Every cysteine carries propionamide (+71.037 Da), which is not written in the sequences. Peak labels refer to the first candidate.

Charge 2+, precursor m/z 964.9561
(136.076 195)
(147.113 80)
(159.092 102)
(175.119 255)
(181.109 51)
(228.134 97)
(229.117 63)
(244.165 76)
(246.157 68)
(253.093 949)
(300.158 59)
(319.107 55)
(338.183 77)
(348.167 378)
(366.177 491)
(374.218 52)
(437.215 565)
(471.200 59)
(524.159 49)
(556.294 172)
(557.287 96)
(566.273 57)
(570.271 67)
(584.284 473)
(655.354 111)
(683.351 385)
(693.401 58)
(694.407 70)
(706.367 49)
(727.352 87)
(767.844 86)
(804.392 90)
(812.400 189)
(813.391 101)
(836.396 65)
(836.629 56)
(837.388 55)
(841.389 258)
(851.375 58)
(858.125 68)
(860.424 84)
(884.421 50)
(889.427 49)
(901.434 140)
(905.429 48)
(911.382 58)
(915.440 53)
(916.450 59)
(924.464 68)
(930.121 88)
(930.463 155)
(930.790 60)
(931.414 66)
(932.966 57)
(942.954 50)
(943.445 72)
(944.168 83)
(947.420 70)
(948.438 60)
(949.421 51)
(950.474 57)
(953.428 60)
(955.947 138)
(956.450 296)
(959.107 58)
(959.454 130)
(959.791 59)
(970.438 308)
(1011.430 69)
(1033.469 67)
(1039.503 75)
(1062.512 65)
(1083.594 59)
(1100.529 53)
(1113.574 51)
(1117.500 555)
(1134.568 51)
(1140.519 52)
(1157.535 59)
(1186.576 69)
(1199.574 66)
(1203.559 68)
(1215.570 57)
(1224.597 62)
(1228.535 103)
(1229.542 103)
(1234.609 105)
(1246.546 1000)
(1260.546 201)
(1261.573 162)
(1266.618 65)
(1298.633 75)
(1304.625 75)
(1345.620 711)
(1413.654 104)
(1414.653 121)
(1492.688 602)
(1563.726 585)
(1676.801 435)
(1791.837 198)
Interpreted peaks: y1 +R = 175.119, y2 +A = 246.157, y4 +GA = 374.218, y8 = 727.352, y9 +N = 841.389, y10 +E = 970.438, y11 +F = 1117.500, y12 +E = 1246.546, y13 +V = 1345.620, y14 +F = 1492.688, y15 +A = 1563.726, y16 +I = 1676.801, y17 +D = 1791.837, b2 +HD = 253.093, b3 +I = 366.177, b4 +A = 437.215, b5 +F = 584.284, b6 +V = 683.351, b7 +E = 812.400, b8 +F = 959.454, y6-NH3 = 556.294, y12-H2O = 1228.535, b3-H2O = 348.167, b5-H2O = 566.273, a3 = 338.183, a6 = 655.354, prec-H2O^2 = 955.947, prec-NH3^2 = 956.450, int. DI = 229.117, int. DIA = 300.158, y12-H2O 13C = 1229.542
Suggested sequence: HDIAFVEFEND(-h2o)GQAGAAR (confidence 0.85)
Modifications: dehydration on D11; Molecular formula: C84H121N25O28; Theoretical neutral mass: 1927.8813 Da; Backbone bonds with an ion: 13 of 17; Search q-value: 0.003; Source protein: U2 small nuclear ribonucleoprotein B'' (SNRPB2, P08579); Position in protein: 187-204; Species: Homo sapiens; Measured neutral mass: 1927.898 Da; Order taken from the database: D11-A14, G15-A16

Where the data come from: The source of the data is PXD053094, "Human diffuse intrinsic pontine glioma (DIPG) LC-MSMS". Origin (species): Homo sapiens. The sample: material: anti-Flag immunoprecipitate from whole-cell lysate; extract: Flag affinity pull-down, SDS-PAGE gel bands. enzyme=trypsin. Tandem mass spectra were obtained on Q Exactive HF by means of HCD fragmentation.